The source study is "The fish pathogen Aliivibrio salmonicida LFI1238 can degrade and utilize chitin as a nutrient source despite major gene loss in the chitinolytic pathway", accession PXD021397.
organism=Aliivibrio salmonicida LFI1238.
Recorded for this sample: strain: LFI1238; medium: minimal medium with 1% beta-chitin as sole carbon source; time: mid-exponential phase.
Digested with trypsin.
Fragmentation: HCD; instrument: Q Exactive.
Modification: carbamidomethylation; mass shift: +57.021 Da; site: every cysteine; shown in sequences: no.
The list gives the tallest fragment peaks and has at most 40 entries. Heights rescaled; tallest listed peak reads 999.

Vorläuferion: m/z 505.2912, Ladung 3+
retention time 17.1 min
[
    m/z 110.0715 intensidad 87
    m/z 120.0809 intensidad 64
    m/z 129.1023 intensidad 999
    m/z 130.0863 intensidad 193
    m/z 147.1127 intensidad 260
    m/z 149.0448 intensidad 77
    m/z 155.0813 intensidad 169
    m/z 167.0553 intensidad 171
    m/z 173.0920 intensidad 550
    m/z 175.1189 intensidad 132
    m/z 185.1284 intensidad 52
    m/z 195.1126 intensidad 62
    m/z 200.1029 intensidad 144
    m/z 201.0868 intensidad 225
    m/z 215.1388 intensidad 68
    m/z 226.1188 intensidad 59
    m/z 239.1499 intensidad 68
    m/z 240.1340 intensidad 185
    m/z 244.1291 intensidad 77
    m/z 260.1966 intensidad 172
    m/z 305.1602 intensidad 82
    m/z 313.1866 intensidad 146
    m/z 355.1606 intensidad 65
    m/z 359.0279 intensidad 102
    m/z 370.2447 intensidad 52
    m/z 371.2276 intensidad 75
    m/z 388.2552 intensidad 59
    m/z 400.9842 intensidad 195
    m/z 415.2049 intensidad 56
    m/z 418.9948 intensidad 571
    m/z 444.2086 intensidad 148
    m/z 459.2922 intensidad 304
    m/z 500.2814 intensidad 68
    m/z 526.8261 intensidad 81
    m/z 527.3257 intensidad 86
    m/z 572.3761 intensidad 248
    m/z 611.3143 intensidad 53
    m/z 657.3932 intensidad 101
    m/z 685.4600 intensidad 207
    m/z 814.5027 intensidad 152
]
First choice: AEKDQKELLAQIK
Reliability: 99%
Modifications: none
Molecular formula: C66H116N18O22
Precursor error: +0.4 ppm
Intensity explained: 67%
Backbone bonds with an ion: 9 of 12
Protein's organism: Aliivibrio salmonicida
Precursor neutral mass: 1512.852 Da
Fragment matches: 129.10 -> y1-H2O, 130.09 -> y1-NH3, 147.11 -> y1, 173.09 -> a2, 185.13 -> internal LA, 200.10 -> internal AQ, 201.09 -> b2, 244.13 -> internal KD, 260.20 -> y2, 313.19 -> internal LAQ, 370.24 -> y3-H2O, 371.23 -> y3-NH3, 388.26 -> y3, 415.20 -> b7²⁺, 444.21 -> b4, 459.29 -> y4, 500.28 -> internal KDQK, 526.83 -> y9-H2O²⁺, 527.33 -> y9-H2O²⁺ iso1, 572.38 -> y5, 657.39 -> y11²⁺, 685.46 -> y6, 814.50 -> y7